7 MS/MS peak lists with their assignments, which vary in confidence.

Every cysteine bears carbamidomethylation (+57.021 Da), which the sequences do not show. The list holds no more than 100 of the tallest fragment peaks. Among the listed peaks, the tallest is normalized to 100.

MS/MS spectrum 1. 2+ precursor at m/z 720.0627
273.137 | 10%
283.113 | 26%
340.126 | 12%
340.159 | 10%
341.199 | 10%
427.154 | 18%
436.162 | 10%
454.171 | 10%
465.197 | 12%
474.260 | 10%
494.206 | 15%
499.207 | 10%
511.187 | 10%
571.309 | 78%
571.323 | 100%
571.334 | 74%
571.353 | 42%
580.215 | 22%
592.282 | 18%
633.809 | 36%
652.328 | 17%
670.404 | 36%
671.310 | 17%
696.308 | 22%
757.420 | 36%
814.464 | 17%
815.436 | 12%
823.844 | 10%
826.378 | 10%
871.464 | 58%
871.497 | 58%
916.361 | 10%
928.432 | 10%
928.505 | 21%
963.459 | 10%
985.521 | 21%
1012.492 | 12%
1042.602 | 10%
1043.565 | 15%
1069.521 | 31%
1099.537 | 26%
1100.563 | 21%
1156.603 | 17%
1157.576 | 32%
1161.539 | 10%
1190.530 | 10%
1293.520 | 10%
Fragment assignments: nothing assigned
Possible peptides: no peptide assigned

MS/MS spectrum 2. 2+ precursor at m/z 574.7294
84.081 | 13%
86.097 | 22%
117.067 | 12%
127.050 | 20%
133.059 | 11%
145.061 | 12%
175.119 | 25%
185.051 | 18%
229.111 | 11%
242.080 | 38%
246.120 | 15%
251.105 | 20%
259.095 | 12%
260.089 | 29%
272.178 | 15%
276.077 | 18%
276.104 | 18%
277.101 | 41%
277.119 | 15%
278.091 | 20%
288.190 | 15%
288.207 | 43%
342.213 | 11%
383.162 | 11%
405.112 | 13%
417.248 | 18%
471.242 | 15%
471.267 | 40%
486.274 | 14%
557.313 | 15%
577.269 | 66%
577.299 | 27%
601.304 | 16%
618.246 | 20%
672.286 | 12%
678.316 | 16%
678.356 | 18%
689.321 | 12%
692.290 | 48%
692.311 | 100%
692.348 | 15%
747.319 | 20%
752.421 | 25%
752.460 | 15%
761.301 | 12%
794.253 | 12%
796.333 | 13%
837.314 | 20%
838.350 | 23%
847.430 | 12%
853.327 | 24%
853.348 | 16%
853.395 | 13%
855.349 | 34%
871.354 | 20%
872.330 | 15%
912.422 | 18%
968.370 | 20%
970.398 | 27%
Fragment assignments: nothing assigned
Possible peptides: none found

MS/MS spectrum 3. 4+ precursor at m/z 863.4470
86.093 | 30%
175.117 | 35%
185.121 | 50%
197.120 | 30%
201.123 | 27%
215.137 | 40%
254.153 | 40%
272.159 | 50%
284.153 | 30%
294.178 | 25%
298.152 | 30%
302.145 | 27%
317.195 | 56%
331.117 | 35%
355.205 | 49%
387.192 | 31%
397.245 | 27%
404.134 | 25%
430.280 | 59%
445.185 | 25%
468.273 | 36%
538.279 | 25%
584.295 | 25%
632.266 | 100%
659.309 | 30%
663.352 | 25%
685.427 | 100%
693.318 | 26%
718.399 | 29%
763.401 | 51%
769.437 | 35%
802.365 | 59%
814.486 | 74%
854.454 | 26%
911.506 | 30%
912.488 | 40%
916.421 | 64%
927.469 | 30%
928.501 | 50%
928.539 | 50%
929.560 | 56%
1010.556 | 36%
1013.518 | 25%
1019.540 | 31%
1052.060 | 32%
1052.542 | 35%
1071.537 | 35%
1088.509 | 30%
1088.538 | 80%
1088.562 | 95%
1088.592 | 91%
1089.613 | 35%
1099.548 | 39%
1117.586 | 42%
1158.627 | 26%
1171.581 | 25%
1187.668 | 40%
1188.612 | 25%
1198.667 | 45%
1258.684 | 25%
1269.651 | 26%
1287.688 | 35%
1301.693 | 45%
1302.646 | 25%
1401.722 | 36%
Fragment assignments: nothing assigned
Possible peptides: no confident match

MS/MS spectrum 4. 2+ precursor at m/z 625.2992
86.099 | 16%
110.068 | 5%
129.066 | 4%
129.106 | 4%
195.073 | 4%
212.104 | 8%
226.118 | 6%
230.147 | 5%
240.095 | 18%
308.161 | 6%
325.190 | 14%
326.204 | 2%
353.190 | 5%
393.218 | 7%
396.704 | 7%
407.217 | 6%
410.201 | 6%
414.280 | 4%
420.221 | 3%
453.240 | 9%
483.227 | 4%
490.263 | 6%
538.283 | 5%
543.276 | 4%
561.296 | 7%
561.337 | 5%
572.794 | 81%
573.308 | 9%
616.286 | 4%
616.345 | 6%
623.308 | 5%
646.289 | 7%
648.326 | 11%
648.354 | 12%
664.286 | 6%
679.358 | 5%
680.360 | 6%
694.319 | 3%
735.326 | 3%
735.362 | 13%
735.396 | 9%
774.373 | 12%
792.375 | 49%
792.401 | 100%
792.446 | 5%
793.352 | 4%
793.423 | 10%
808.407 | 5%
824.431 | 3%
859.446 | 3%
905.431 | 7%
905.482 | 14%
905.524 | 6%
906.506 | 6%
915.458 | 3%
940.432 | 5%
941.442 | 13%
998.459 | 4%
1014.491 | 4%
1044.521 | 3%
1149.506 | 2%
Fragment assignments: nothing assigned
Possible peptides: unknown

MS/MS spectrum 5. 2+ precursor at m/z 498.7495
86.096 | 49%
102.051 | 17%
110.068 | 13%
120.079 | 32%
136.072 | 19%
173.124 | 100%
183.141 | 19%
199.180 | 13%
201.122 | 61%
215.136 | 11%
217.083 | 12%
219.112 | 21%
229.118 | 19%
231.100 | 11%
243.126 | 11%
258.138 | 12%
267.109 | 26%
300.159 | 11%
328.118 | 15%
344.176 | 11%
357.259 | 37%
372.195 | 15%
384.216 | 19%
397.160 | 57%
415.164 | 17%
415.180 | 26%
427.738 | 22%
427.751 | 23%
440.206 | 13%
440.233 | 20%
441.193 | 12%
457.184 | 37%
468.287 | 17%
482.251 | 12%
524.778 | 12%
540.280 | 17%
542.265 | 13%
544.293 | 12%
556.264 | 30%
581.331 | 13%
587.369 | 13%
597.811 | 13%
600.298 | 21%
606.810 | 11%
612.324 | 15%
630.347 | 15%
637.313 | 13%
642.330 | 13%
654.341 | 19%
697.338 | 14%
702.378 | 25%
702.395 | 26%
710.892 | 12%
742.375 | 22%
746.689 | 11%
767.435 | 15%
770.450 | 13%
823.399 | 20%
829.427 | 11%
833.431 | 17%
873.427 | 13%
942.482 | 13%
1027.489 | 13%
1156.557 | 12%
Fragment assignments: nothing assigned
Possible peptides: unidentified

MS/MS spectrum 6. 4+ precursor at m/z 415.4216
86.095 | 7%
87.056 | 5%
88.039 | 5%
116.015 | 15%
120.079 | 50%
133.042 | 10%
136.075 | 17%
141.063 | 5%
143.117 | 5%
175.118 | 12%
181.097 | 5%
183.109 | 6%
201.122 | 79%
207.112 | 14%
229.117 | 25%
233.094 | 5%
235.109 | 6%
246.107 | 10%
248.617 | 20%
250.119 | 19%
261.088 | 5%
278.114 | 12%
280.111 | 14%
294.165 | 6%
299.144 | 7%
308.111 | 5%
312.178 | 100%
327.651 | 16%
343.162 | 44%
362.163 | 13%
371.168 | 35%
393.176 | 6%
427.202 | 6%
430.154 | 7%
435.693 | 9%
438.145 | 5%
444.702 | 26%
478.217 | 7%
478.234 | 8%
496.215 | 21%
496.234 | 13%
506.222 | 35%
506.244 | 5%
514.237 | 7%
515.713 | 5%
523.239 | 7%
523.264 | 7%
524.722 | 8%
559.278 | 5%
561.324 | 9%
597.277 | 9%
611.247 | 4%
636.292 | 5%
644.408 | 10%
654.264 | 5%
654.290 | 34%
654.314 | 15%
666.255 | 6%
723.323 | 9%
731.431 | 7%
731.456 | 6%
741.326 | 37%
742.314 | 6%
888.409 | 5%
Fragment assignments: nothing assigned
Possible peptides: no confident match

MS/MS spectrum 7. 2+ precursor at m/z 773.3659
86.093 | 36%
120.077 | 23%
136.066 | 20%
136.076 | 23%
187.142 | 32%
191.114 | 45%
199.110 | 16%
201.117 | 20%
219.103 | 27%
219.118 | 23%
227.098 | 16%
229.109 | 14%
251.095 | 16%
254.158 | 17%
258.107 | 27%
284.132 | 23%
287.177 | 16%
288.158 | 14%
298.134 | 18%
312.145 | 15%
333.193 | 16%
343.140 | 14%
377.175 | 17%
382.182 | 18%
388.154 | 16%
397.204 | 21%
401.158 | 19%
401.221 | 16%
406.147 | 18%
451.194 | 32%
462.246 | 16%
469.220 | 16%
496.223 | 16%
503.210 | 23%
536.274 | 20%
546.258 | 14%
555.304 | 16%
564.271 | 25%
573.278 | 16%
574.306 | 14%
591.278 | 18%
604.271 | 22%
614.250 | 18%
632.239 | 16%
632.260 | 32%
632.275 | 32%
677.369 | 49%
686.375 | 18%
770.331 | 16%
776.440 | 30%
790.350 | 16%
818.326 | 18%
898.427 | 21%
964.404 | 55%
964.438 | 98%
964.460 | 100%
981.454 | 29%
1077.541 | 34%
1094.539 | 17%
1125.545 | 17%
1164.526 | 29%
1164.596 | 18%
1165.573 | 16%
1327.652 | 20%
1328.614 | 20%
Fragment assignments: nothing assigned
Possible peptides: no confident match

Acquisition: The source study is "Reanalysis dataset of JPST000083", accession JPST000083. Species of origin: Homo sapiens. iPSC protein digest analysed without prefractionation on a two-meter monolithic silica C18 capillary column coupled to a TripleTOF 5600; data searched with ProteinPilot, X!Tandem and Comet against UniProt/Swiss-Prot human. The sample was digested using trypsin. Acquisition instrument: TripleTOF 5600.